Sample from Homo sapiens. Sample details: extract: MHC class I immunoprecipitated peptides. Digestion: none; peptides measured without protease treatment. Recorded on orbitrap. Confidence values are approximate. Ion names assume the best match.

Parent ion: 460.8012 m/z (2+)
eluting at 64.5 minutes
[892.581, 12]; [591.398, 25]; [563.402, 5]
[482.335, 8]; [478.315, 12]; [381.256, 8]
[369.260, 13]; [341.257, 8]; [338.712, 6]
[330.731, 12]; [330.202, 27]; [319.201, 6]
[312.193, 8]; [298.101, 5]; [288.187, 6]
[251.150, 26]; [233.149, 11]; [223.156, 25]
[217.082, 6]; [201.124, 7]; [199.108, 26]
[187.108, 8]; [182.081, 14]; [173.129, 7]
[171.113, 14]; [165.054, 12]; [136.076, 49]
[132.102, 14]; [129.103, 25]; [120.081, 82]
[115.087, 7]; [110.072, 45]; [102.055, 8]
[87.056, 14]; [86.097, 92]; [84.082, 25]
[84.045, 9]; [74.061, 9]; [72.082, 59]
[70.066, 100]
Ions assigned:
* 132.102 = y1 +L
* 233.149 = y2 +T
* 330.202 = y3 +P
* 251.150 = b2 +HI
* 478.315 = b4 +KV
* 591.398 = b5 +I
* 312.193 = y3-H2O
* 223.156 = a2
* 563.402 = a5
* 171.113 = int(PT-CO)
* 199.108 = int(PT)
* 341.257 = int(IKV)
* 70.066 = imm. P
* 72.082 = imm. V
* 74.061 = imm. T
* 84.082 = imm. K-NH3
* 86.097 = imm. L/I
* 110.072 = imm. H
ID: HIKVIPTL
Reliability: 99%
Modified residues: none; Monoisotopic mass: 919.5855 Da; Mass error: +2.6 ppm; Explained intensity: 62%; Species: Homo sapiens; Measured neutral mass: 919.588 Da